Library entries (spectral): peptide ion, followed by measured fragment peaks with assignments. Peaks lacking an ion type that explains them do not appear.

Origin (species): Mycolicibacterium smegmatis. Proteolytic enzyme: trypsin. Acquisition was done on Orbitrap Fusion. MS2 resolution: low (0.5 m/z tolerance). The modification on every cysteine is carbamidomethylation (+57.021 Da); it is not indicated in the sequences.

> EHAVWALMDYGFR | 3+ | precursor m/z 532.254
902.34  5.92 [y7 13C], 901.45  11.35 [y7],
808.60  6.82 [b7 13C], 807.49  15.10 [b7],
788.34  61.72 [y6], 770.36  5.73 [y6-H2O],
695.33  26.29 [b6 13C], 694.31  57.62 [b6],
676.32  14.70 [b6-H2O], 658.28  24.67 [y5 13C],
657.31  87.35 [y5], 624.28  8.39 [b5 13C],
623.35  24.93 [b5], 595.28  17.93 [a5],
543.25  38.21 [y4 13C], 542.27  100.00 [y4],
438.24  8.48 [b4 13C], 437.23  26.07 [b4],
419.18  13.76 [b4-H2O], 409.15  6.28 [a4],
380.26  10.14 [y3 13C], 379.22  36.40 [y3],
362.18  9.35 [y3-NH3], 338.12  35.89 [b3],
320.10  16.98 [b3-H2O], 305.16  7.94 [y2-NH3],
267.11  15.36 [b2], 175.12  27.39 [y1],
159.04  20.56 [immonium W], 157.11  9.22 [y1-H2O],
136.06  22.01 [immonium Y], 120.21  8.94 [immonium F]
Chance of being right: 99%

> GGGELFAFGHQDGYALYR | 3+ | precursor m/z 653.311
985.48  70.91 [y8], 773.10  97.68 [y13++],
743.42  36.76 [y6 13C], 742.40  62.02 [y6],
699.32  74.60 [y12++], 664.06  51.64 [y11++],
637.17  36.92 [b13++], 590.53  75.88 [y10++],
562.11  100.00 [y9++], 451.33  36.56 [y3],
175.16  74.00 [y1], 157.15  37.62 [y1-H2O],
136.09  71.88 [immonium Y], 120.24  39.00 [immonium F]
Chance of being right: 99%

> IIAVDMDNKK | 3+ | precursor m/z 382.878
849.42  16.77 [y7], 751.33  26.52 [y6 13C],
750.28  63.95 [y6], 635.31  35.23 [y5],
505.26  13.00 [y4 13C], 504.28  31.06 [y4],
389.21  37.76 [y3], 318.33  16.35 [y5++],
275.11  33.83 [y2], 209.11  19.58 [b2-H2O],
199.20  100.00 [a2], 195.06  10.77 [y3++],
147.15  40.50 [y1]
Chance of being right: 99%